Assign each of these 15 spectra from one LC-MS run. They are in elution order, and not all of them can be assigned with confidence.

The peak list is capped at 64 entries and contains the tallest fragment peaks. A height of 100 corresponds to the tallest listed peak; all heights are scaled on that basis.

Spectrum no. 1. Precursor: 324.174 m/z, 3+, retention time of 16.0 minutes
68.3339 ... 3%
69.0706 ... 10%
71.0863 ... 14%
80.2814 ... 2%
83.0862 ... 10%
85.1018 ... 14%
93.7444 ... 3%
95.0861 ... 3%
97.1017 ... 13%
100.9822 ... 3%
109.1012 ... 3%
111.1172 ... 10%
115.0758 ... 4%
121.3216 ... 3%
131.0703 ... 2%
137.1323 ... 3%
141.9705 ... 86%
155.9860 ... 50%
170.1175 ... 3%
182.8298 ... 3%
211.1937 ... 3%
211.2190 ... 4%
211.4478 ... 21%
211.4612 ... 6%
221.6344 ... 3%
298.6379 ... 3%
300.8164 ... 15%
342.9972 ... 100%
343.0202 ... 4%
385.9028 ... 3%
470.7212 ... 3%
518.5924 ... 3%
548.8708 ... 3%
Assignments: nothing assigned
Sequence: none found

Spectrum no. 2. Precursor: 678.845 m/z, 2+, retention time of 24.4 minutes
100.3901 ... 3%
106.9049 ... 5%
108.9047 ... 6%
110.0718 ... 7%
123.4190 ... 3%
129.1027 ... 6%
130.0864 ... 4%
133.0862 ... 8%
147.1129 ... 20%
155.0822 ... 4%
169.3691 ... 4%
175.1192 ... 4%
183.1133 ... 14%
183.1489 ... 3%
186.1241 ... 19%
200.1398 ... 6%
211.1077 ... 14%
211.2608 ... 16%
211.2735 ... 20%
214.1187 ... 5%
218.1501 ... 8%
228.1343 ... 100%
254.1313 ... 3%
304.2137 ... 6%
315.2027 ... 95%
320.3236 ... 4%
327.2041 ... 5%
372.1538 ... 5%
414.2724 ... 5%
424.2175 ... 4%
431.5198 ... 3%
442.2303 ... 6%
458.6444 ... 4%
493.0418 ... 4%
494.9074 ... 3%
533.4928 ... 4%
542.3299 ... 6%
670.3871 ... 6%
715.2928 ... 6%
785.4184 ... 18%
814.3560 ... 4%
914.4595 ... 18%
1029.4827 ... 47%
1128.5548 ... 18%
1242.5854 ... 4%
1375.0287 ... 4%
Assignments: nothing assigned
Sequence: no reliable match

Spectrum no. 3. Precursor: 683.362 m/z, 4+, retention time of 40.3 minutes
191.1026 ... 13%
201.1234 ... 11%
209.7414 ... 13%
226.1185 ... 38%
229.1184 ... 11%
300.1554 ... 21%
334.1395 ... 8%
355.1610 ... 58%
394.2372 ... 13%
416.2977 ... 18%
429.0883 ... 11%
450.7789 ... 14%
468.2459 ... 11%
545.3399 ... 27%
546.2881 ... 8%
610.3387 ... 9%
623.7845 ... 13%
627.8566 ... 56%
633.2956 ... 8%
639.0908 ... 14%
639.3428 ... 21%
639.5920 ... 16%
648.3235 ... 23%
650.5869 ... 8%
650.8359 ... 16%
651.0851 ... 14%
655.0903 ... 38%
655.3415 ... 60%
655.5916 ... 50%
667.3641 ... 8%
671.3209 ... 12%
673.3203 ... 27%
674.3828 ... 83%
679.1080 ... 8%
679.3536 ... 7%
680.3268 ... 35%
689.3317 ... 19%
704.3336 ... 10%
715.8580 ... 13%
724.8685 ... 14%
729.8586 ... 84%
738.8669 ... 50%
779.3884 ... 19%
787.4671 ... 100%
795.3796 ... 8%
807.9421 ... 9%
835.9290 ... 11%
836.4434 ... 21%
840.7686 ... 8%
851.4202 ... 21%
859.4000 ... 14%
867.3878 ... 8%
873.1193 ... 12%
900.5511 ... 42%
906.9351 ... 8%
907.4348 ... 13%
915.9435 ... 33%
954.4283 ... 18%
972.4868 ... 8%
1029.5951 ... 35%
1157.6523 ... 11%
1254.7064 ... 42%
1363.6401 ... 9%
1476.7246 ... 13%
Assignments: 226.1185 int PQ; 355.1610 int PQE; 394.2372 y6^2; 416.2977 y3; 450.7789 y7^2; 468.2459 int PQEL; 545.3399 y4; 627.8566 y10^2; 655.0903 y23^4; 655.3415 y23^4 13C; 655.5916 y23^4 13C2; 667.3641 p-64^4; 674.3828 y5; 679.1080 p-17^4; 679.3536 p-17^4 13C; 680.3268 b13-18^2; 689.3317 b13^2; 729.8586 b14-18^2; 738.8669 b14^2; 787.4671 y6; 807.9421 y14^2; 836.4434 y15^2; 840.7686 y22^3; 851.4202 b16^2; 873.1193 y23^3; 900.5511 y7; 906.9351 b17-18^2; 907.4348 b17-17^2; 915.9435 b17^2; 972.4868 b18^2; 1029.5951 y8; 1157.6523 y9; 1254.7064 y10; 1476.7246 b14
Sequence: IPNTHLVM[+15.9949]HGSSSVPQELLEEIRK (99%)
PTMs: oxidation on M8
Share of listed intensity explained: 72%
Order not shown by the fragments: N3-H9, I22-K24

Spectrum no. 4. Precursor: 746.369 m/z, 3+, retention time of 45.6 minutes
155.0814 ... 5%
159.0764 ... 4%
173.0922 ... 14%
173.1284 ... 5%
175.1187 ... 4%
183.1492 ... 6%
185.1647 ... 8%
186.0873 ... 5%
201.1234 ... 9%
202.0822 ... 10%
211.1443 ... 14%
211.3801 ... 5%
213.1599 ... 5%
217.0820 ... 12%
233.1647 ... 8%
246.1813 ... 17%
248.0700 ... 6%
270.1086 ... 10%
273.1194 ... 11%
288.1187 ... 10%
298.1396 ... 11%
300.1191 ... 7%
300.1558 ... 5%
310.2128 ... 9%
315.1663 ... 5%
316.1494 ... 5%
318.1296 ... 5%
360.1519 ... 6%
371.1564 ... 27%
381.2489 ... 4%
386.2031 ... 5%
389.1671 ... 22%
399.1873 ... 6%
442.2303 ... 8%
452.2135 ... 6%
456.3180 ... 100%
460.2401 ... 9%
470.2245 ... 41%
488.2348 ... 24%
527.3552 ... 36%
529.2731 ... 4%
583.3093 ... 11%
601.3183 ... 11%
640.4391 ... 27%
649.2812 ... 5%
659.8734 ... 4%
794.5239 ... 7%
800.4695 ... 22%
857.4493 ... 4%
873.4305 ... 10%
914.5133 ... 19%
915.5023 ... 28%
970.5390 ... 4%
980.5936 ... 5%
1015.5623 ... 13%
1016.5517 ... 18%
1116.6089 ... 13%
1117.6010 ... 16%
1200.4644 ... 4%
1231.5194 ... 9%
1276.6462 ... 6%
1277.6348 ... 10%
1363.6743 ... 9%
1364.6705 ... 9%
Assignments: nothing assigned
Sequence: unassigned

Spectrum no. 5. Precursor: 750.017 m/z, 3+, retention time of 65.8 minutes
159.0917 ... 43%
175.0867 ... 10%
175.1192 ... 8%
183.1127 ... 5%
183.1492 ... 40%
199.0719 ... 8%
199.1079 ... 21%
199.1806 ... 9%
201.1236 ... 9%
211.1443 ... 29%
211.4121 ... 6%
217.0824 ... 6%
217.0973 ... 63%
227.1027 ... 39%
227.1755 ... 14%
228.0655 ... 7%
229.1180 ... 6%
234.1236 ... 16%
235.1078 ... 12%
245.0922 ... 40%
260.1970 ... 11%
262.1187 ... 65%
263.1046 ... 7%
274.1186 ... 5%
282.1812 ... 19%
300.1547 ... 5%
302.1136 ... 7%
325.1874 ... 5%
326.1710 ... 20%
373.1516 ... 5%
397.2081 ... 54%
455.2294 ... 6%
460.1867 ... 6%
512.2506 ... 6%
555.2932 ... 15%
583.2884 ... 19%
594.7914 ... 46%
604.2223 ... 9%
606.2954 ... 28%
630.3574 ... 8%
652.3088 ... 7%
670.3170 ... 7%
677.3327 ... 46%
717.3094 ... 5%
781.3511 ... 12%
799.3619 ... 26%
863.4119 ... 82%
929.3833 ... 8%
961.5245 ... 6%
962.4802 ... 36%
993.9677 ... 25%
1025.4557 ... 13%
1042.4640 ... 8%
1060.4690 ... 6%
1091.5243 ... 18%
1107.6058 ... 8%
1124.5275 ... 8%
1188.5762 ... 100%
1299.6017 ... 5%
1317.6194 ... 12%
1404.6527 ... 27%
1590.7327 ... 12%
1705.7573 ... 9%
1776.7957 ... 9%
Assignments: nothing assigned
Sequence: none found

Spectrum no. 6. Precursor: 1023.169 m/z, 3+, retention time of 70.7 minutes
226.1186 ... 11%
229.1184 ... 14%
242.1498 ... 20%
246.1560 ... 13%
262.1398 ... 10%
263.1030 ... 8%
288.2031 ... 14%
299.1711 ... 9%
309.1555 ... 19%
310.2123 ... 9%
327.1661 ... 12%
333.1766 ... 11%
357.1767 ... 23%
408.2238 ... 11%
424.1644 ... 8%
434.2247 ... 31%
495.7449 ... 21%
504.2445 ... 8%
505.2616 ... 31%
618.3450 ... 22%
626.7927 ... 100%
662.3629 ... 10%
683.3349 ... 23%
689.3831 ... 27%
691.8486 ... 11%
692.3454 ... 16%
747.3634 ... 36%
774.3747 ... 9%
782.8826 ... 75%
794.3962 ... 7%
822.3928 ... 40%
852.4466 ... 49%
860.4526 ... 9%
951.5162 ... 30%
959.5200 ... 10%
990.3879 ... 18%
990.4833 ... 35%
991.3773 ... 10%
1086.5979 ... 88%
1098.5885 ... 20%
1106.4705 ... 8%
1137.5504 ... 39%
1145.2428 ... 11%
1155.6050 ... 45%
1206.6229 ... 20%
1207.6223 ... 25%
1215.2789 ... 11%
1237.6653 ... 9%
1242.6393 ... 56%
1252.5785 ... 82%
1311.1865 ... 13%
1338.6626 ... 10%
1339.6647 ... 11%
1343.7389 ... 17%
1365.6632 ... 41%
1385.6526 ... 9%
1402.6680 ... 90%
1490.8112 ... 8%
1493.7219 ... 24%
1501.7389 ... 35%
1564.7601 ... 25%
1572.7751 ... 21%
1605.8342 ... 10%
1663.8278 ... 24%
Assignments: nothing assigned
Sequence: no reliable match

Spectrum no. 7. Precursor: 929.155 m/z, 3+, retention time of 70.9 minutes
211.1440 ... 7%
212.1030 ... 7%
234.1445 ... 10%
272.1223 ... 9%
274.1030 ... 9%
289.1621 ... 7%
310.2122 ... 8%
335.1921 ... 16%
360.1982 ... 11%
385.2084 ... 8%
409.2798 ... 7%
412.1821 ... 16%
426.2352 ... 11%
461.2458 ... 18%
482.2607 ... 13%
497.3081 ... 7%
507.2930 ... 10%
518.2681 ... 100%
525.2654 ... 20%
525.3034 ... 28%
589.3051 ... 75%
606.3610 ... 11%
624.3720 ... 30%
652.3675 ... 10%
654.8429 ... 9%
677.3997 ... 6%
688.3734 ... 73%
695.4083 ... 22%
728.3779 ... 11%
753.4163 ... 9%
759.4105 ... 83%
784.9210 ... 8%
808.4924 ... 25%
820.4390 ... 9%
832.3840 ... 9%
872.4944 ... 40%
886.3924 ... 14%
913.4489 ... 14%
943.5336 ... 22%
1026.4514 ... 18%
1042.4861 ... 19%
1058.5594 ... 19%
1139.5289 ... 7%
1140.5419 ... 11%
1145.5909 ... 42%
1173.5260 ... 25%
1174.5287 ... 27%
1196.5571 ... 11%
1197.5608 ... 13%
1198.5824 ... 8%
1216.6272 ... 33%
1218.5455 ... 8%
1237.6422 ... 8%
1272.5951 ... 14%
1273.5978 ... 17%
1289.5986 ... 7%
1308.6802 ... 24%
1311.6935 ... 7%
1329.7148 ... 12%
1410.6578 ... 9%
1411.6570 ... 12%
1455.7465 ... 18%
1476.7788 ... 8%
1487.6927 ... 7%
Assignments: nothing assigned
Sequence: none found

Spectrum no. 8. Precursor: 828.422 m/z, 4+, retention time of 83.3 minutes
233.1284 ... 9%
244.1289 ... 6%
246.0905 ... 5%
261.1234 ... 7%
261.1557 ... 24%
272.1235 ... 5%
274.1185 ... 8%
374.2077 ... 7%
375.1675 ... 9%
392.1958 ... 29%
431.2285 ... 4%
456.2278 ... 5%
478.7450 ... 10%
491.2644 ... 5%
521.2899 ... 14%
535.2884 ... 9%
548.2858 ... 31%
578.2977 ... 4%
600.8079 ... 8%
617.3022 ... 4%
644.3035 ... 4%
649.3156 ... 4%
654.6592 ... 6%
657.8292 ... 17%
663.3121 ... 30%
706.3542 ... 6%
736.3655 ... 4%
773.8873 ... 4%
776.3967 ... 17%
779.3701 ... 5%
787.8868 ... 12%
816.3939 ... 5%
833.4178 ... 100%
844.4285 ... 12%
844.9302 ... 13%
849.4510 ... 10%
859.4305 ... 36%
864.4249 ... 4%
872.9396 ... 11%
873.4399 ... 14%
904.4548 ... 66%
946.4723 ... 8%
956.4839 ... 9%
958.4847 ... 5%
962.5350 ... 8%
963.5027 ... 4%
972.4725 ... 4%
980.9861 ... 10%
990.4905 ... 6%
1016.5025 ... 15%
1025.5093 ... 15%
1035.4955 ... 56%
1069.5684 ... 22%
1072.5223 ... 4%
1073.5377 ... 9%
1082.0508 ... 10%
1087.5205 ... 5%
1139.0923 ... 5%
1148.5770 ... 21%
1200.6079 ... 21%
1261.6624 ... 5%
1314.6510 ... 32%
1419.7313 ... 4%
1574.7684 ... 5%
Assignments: 233.1284 int PY-28; 244.1289 y2-17; 246.0905 int MN; 261.1234 int PY; 261.1557 y2; 272.1235 int DGV; 374.2077 int PYL; 375.1675 y3-17; 392.1958 y3; 431.2285 int PYLG; 456.2278 int PLMN; 478.7450 b8^2; 491.2644 y4; 535.2884 b9^2; 548.2858 y5; 578.2977 int PYLGF; 600.8079 b10^2; 649.3156 b11-17^2; 657.8292 b11^2; 663.3121 y6; 706.3542 b12^2; 776.3967 y7; 779.3701 b13-17^2; 787.8868 b13^2; 816.3939 y8-17; 833.4178 y8; 844.4285 b14^2; 844.9302 b14^2 13C; 859.4305 b7; 864.4249 b15-17^2; 872.9396 b15^2; 873.4399 b15^2 13C; 904.4548 y9; 946.4723 b16^2; 956.4839 b8; 980.9861 b17-18^2; 1016.5025 b18-18^2; 1025.5093 b18^2; 1035.4955 y10; 1069.5684 b9; 1073.5377 b19-17^2; 1082.0508 b19^2; 1148.5770 y11; 1200.6079 b10; 1261.6624 y12; 1314.6510 b11; 1419.7313 y14; 1574.7684 b13
Sequence: IETRFPDPLMNPYLGFSALLMAGLDGVMNK (99%)
PTMs: none
Share of listed intensity explained: 89%
Order not shown by the fragments: I1-D7, S17-A18, N29-K30

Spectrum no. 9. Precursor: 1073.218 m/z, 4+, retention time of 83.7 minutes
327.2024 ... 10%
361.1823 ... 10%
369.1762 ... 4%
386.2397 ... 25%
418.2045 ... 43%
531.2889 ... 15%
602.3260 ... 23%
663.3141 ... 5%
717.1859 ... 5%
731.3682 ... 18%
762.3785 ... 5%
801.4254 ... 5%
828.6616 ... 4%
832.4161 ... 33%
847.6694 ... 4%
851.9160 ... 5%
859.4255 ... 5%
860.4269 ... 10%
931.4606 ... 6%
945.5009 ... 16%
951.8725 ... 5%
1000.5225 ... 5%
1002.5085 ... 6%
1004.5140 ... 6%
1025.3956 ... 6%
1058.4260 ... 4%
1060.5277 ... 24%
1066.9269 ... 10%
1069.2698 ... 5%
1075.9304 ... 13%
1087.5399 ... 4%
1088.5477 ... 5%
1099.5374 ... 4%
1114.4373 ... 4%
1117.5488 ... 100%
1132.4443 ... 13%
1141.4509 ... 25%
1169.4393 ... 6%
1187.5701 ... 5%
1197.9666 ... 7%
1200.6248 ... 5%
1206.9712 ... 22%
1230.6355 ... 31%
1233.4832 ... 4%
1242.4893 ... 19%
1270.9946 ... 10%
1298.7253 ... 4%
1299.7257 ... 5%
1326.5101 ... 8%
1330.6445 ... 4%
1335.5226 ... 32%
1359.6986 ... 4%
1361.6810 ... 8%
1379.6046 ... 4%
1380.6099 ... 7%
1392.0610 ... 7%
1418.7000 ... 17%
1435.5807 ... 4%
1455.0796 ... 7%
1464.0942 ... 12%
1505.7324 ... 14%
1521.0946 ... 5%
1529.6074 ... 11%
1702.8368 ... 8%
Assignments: nothing assigned
Sequence: none found

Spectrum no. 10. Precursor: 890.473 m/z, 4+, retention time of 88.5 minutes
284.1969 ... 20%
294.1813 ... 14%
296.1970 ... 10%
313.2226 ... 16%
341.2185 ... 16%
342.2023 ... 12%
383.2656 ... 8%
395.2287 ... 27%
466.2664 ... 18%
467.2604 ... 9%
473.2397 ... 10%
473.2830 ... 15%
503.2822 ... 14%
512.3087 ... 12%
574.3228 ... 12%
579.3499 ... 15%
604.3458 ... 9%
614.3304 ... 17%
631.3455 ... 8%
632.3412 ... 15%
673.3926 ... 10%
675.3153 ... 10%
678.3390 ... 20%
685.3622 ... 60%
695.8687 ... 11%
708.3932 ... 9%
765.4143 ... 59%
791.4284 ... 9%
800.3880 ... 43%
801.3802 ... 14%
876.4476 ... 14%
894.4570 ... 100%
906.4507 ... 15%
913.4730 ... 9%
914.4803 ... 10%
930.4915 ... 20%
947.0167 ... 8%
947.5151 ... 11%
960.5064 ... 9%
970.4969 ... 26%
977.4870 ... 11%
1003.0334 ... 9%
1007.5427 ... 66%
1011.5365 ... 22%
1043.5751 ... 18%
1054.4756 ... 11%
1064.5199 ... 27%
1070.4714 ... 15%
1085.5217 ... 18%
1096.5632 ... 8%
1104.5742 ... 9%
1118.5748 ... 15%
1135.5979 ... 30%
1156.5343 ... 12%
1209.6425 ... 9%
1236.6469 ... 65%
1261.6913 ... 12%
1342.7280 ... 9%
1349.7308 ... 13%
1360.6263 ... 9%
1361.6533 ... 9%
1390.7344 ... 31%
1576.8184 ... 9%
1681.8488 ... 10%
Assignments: nothing assigned
Sequence: unassigned

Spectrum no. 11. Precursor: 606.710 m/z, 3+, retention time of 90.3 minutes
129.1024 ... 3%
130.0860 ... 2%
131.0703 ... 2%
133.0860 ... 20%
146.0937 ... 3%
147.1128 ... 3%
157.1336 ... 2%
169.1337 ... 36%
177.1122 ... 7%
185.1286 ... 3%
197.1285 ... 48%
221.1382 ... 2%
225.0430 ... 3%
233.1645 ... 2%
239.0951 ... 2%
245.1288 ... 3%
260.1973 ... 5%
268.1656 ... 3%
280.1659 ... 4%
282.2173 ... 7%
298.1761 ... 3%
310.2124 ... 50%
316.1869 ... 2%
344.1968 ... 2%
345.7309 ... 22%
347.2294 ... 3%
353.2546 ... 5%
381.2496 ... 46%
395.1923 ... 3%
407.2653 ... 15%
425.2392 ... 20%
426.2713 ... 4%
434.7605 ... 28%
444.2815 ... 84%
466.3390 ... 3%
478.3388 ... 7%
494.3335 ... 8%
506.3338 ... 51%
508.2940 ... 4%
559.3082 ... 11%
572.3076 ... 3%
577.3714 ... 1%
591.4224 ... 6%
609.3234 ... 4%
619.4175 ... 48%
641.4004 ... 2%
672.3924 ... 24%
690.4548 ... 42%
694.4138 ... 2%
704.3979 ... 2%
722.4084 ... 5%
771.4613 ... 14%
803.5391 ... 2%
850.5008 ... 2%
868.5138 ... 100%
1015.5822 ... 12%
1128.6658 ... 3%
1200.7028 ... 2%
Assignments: nothing assigned
Sequence: none found

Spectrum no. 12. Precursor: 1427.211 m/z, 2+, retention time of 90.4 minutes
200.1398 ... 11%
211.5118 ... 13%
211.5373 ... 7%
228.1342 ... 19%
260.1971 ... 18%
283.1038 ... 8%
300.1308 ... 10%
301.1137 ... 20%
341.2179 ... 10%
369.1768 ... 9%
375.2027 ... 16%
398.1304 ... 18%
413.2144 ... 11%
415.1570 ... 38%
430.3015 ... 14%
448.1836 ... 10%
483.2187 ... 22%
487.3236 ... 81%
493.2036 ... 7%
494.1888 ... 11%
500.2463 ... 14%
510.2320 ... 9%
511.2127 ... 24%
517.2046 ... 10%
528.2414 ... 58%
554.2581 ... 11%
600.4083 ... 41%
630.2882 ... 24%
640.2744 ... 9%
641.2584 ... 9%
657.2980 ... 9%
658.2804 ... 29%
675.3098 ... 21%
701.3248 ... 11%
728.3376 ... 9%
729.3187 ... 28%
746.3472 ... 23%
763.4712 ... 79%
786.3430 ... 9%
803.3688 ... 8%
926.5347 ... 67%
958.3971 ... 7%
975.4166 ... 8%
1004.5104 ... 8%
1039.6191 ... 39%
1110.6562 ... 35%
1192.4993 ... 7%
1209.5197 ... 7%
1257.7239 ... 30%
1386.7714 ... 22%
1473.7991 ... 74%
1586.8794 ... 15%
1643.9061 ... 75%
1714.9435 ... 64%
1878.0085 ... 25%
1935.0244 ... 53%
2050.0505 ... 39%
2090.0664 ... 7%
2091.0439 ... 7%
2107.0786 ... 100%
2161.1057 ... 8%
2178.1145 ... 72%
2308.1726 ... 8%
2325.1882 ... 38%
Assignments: nothing assigned
Sequence: unknown

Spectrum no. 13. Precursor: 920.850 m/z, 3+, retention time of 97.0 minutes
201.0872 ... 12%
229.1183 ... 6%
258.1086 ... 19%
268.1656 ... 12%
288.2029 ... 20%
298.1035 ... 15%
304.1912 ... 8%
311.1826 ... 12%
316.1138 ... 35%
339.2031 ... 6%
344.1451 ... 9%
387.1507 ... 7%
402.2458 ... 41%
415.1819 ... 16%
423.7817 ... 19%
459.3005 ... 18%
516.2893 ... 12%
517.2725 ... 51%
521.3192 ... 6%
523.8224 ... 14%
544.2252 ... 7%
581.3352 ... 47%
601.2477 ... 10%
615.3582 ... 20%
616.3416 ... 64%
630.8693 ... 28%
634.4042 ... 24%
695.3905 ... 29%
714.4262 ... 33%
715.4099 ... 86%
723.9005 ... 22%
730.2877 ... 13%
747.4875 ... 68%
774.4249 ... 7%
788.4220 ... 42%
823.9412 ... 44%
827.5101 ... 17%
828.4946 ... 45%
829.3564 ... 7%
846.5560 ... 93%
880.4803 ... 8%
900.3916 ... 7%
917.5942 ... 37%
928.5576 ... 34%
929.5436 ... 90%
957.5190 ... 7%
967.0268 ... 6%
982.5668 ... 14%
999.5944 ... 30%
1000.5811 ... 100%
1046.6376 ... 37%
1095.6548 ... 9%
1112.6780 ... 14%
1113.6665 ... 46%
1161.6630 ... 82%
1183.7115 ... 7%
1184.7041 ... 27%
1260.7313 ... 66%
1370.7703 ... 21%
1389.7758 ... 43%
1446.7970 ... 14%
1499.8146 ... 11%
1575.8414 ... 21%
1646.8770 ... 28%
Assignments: nothing assigned
Sequence: not identified

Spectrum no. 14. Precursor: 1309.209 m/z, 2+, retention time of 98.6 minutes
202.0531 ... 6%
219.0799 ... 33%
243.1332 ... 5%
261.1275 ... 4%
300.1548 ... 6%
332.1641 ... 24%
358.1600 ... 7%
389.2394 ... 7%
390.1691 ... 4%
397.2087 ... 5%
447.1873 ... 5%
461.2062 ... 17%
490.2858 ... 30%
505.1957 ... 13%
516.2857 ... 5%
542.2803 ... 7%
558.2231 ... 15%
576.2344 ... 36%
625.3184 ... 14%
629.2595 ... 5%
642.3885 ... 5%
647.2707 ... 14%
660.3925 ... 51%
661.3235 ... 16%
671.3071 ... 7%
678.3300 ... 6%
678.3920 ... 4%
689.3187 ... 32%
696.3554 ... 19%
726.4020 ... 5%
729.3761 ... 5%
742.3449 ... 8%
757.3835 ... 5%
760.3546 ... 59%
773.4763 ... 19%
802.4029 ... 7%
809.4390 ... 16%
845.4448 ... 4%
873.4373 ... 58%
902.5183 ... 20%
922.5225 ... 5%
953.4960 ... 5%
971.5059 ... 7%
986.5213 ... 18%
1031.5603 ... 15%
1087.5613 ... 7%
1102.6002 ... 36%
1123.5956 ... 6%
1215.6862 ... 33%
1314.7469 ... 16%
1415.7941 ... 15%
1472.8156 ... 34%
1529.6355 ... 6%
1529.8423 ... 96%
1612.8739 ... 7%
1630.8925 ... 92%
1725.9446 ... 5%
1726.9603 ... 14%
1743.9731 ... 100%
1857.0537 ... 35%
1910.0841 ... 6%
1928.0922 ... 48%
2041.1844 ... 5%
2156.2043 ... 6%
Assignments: nothing assigned
Sequence: no peptide assigned

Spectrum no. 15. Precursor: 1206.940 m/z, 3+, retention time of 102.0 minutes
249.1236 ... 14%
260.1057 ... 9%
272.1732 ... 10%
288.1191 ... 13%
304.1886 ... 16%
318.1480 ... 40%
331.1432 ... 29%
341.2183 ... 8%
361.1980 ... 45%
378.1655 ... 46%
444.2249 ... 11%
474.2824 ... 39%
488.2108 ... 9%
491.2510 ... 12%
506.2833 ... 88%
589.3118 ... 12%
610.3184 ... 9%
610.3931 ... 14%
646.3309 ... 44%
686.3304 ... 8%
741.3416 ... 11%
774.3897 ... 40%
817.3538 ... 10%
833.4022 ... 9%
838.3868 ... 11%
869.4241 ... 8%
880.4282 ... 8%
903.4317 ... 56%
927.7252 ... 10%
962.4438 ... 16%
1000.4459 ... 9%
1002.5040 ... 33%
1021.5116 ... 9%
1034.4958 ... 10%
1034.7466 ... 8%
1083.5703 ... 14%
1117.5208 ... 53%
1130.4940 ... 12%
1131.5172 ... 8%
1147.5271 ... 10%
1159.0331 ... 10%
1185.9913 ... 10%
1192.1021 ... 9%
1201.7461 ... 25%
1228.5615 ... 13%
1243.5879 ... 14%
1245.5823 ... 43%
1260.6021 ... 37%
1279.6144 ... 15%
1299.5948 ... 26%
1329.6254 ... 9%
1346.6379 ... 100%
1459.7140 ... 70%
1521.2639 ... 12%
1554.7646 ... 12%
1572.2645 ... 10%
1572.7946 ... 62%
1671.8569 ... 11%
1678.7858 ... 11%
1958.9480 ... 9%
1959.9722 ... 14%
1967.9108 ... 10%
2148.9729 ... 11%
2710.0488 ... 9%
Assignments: nothing assigned
Sequence: unidentified

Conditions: The sample derives from Cupriavidus necator H16. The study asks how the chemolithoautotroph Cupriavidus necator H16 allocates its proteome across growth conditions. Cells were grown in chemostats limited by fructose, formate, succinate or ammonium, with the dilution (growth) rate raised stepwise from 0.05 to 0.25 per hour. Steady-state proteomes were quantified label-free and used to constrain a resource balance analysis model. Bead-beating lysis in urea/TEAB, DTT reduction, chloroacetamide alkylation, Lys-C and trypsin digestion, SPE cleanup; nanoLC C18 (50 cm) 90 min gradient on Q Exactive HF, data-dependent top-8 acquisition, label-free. Recorded for this sample: strain: H16 (DSM 428); genome: GCA_000009285.2; material: whole cells; setting: chemostat steady state; medium: minimal medium, ammonium limitation (fructose carbon source); dilution rate: 0.20 per hour. Enzymatic digestion was performed using trypsin. Fragmentation: HCD; instrument: Q Exactive HF.